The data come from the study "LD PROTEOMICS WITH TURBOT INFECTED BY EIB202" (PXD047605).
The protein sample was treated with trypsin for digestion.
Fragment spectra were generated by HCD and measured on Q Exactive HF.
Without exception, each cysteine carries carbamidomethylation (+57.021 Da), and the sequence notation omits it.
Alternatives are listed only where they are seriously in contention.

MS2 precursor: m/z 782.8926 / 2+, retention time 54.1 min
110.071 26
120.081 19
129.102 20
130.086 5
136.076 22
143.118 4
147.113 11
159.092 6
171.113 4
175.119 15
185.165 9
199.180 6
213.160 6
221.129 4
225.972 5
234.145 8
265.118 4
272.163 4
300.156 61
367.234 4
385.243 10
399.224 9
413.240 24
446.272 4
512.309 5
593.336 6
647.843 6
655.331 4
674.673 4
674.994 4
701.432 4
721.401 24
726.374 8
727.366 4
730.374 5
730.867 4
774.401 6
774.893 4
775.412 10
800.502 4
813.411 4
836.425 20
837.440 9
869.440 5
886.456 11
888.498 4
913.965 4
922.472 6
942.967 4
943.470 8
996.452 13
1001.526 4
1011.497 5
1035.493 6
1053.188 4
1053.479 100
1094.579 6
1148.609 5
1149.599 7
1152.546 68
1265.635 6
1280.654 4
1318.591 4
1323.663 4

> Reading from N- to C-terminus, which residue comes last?
Arginine [R].

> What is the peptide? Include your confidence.
ADLIVGCDGAFSAIR
Conf.: 0.99

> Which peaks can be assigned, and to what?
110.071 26 n/a
120.081 19 imm(F)
129.102 20 n/a
130.086 5 n/a
136.076 22 n/a
143.118 4 n/a
147.113 11 n/a
159.092 6 n/a
171.113 4 n/a
175.119 15 y1
185.165 9 int IV-CO
199.180 6 n/a
213.160 6 int IV
221.129 4 n/a
225.972 5 n/a
234.145 8 n/a
265.118 4 n/a
272.163 4 a3
300.156 61 b3
367.234 4 n/a
385.243 10 a4
399.224 9 n/a
413.240 24 b4
446.272 4 y4
512.309 5 b5
593.336 6 y5
647.843 6 n/a
655.331 4 n/a
674.673 4 n/a
674.994 4 n/a
701.432 4 n/a
721.401 24 y7
726.374 8 n/a
727.366 4 n/a
730.374 5 n/a
730.867 4 n/a
774.401 6 n/a
774.893 4 n/a
775.412 10 n/a
800.502 4 n/a
813.411 4 n/a
836.425 20 y8
837.440 9 n/a
869.440 5 n/a
886.456 11 n/a
888.498 4 n/a
913.965 4 n/a
922.472 6 n/a
942.967 4 n/a
943.470 8 n/a
996.452 13 y9
1001.526 4 n/a
1011.497 5 n/a
1035.493 6 n/a
1053.188 4 n/a
1053.479 100 y10
1094.579 6 n/a
1148.609 5 n/a
1149.599 7 n/a
1152.546 68 y11
1265.635 6 y12
1280.654 4 n/a
1318.591 4 n/a
1323.663 4 n/a

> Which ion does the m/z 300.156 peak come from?
Ion b3 is the peak at m/z 300.156: the first 3 residues (ADL), charge 1+.

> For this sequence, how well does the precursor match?
m/z (calc) = 782.8930; error = -0.6 ppm.